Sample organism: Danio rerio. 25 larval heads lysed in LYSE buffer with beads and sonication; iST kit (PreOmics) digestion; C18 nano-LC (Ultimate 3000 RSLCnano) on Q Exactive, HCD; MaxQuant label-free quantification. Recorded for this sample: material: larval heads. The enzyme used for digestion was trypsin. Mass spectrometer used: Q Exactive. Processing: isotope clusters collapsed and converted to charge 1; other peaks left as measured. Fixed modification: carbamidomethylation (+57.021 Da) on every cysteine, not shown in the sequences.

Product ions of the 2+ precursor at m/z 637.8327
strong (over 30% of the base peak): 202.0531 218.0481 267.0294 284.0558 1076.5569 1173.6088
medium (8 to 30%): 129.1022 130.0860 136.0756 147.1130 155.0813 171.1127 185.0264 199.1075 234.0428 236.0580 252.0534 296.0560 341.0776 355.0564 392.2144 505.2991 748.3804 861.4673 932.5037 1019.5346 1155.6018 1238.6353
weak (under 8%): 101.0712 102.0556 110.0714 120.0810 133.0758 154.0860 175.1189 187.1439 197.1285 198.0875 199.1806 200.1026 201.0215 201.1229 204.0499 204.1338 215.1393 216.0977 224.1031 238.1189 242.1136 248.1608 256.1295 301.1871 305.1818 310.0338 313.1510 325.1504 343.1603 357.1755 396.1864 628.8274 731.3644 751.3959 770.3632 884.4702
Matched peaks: 147.1130 = y1 +K; 248.1608 = y2 +T; 305.1818 = y3 +G; 392.2144 = y4 +S; 505.2991 = y5 +I; 748.3804 = y7 +QD; 861.4673 = y8 +L; 932.5037 = y9 +A; 1019.5346 = y10 +S; 1076.5569 = y11 +G; 1173.6088 = y12 +P; 199.1075 = b2 +TP; 256.1295 = b3 +G; 343.1603 = b4 +S; 770.3632 = b8; 129.1022 = y1-H2O; 130.0860 = y1-NH3; 731.3644 = y7-NH3; 1155.6018 = y12-H2O; 238.1189 = b3-H2O; 325.1504 = b4-H2O; 396.1864 = b5-H2O; 171.1127 = a2; 628.8274 = prec-H2O^2; 198.0875 = int. GSA-H2O; 216.0977 = int. GSA; 224.1031 = int. PGS-H2O; 242.1136 = int. PGS; 313.1510 = int. PGSA; 357.1755 = int. LQD; 101.0712 = Imm-Q
Assignment: TPGSALQDISGTK (confidence 99%)
PTMs: none; Chemical formula: C53H91N15O21; Calculated monoisotopic mass: 1273.6514 Da; Share of listed intensity explained: 46%; Backbone bonds with an ion: 11 of 12; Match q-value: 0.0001; Observed mass: 1273.651 Da